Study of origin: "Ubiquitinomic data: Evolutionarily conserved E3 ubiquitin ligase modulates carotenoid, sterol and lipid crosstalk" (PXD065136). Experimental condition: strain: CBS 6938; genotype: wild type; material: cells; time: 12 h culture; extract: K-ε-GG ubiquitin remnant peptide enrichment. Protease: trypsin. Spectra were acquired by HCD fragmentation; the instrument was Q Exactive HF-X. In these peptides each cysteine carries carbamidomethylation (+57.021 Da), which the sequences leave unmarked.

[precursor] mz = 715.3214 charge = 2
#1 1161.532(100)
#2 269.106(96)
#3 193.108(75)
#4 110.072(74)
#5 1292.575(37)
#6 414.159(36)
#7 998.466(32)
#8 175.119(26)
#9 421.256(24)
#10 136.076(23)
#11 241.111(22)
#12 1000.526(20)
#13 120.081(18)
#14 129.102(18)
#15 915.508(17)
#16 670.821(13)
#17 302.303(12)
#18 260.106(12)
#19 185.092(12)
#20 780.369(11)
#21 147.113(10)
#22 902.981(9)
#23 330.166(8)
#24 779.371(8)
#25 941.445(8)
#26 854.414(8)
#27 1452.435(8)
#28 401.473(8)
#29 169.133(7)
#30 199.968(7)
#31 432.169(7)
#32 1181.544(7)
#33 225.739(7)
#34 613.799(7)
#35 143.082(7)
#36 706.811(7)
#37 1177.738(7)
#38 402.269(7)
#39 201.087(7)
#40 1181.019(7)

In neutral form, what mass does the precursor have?
That works out to 1428.628 Da: (m/z − 1.00728) × 2.

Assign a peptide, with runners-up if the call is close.
1. HMYGSGNFDVFR, probability 99%

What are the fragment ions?
m/z 110.072: imm(H)
m/z 120.081: imm(F)
m/z 136.076: imm(Y)
m/z 175.119: y1
m/z 241.111: a2
m/z 269.106: b2
m/z 414.159: b3-H2O
m/z 421.256: y3
m/z 432.169: b3
m/z 706.811: p-NH3^2+
m/z 780.369: y6-NH3
m/z 854.414: y7
m/z 941.445: y8
m/z 998.466: y9
m/z 1161.532: y10
m/z 1292.575: y11

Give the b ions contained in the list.
b2 and b3.